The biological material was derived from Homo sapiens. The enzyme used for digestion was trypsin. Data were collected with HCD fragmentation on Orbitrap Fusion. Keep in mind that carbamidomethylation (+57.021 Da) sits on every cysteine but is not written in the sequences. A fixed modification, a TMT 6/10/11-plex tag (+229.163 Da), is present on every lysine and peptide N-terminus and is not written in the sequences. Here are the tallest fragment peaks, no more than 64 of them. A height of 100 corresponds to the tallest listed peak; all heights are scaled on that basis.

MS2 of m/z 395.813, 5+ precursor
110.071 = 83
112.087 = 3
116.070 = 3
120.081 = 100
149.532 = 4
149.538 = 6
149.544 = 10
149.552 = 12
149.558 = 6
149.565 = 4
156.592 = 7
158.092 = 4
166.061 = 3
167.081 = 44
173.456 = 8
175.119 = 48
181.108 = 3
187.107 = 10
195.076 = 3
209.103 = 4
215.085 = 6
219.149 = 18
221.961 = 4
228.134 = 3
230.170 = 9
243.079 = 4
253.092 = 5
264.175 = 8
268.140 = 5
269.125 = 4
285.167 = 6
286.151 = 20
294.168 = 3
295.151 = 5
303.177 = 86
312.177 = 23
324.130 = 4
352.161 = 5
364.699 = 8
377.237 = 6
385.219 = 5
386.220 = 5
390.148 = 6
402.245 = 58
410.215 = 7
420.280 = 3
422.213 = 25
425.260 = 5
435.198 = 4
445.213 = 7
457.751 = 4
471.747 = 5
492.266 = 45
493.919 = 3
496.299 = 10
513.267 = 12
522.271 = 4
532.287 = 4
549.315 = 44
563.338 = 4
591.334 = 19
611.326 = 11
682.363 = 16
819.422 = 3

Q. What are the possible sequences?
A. FDVHDVTLHADAIHR 0.99

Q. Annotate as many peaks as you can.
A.
- H immonium, 110.071
- R-NH3 immonium, 112.087
- F immonium, 120.081
- y2++, 156.592
- y1-NH3, 158.092
- y1, 175.119
- internal HA-CO, 181.108
- internal HA, 209.103
- whole tag, 230.170
- internal HD, 253.092
- y2-H2O, 294.168
- y2-NH3, 295.151
- y2, 312.177
- internal HAD, 324.130
- internal DVH, 352.161
- b4++, 364.699
- b1, 377.237
- y7++, 410.215
- b5++, 422.213
- y3, 425.260
- y8-H2O++, 457.751
- b6++, 471.747
- b2, 492.266
- b11+++, 493.919
- y4, 496.299
- b7-H2O++, 513.267
- b7++, 522.271
- a3, 563.338
- b3, 591.334
- y5, 611.326
- y6, 682.363
- y7, 819.422

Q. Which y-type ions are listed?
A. y1, y2, y3, y4, y5, y6 and y7.

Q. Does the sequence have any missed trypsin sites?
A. It has none.